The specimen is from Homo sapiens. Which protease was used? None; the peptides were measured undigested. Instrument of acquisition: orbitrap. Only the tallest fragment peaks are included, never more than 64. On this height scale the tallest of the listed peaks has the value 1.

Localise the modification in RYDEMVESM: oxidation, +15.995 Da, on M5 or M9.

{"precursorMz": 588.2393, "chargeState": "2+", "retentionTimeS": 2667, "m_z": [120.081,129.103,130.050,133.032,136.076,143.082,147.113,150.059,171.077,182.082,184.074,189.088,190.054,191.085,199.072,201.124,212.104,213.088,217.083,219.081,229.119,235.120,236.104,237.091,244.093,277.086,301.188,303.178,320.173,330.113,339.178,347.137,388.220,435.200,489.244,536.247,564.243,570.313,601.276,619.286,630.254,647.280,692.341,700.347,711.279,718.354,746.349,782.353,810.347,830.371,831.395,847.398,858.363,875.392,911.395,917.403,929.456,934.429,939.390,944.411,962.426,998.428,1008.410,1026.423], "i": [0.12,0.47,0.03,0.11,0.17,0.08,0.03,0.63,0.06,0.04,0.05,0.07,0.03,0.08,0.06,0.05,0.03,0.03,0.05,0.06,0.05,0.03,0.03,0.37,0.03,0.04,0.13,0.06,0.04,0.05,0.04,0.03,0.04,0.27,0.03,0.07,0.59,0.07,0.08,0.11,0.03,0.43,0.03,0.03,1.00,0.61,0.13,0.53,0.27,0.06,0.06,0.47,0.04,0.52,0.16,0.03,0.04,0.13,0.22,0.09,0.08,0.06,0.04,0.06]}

A fit to y(1) at 150.059, y(2) at 237.091 and b(5) at 711.279 is obtained with M5 and not with M9. Modified at M5: RYDEM[Oxidation]VESM.

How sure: 99%
Fragment assignments: immonium Y (136.08); y(1) (150.06); y(2)-H2O (219.08); y(2) (237.09); b(2) (320.17); b(5)-H2O^2 (347.14); b(3) (435.20); a(4) (536.25); b(4) (564.24); b(5)-CH4SO (647.28); b(5) (711.28); b(6)-CH4SO (746.35); a(6) (782.35); b(6) (810.35); b(7)-CH4SO (875.39); a(7) (911.40); b(7) (939.39); b(8)-CH4SO (962.43); a(8) (998.43); b(8)-H2O (1008.41); b(8) (1026.42)